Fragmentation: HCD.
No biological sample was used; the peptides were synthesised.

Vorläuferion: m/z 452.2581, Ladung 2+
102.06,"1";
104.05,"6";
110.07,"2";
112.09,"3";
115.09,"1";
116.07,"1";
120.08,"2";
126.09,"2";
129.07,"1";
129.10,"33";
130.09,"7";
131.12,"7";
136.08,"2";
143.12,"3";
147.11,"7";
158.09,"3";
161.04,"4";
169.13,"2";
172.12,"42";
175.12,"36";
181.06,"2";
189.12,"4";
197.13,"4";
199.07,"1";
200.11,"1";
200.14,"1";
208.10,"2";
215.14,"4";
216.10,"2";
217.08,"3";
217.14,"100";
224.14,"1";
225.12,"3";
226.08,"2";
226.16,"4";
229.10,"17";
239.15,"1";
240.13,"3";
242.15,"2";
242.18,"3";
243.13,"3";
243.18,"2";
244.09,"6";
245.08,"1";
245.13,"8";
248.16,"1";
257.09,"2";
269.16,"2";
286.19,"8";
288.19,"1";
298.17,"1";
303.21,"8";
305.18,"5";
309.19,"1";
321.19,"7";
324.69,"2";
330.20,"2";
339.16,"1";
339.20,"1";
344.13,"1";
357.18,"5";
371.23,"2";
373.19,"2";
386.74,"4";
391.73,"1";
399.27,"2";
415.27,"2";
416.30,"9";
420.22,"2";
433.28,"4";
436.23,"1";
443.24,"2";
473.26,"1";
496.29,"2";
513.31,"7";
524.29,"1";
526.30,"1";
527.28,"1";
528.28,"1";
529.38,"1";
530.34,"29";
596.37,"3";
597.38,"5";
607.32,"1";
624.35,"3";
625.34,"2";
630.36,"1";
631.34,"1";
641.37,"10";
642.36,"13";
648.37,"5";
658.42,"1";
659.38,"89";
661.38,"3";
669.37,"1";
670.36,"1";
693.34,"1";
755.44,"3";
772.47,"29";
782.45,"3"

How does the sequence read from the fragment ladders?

At charge 2+, a precursor m/z of 452.2581 gives a neutral mass of 902.502 Da.

In the y series, reading runs from the C-terminus and begins at water plus a proton (19.018):
y1 175.12: +156.10 = R
y2 303.21: +128.09 = K
y3 416.30: +113.09 = L/I
y4 530.34: +114.04 = N
y5 659.38: +129.04 = E
y6 772.47: +113.09 = L/I
Step from the last y ion to MH+: 131.04 = M

The matched peptide reads MIENLKR and has a calculated mass of 902.501 Da. Telling L from I takes more than these masses.

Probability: 99%
Annotated peaks:
217.14,a2
659.38,y5
175.12,y1
530.34,y4
772.47,y6
642.36,y5-NH3
641.37,y5-H2O
416.30,y3
303.21,y2
286.19,y2-NH3
245.13,b2
513.31,y4-NH3
321.19,y5-H2O++
244.09,EN internal
104.05,immonium M
357.18,IEN internal
386.74,y6++
215.14,IE-CO internal
242.18,LK internal
225.12,IE-H2O internal
158.09,y1-NH3
755.44,y6-NH3
112.09,immonium R-NH3
243.13,IE internal
216.10,EN-CO internal
226.08,EN-H2O internal
330.20,y5++
399.27,y3-NH3
102.06,immonium E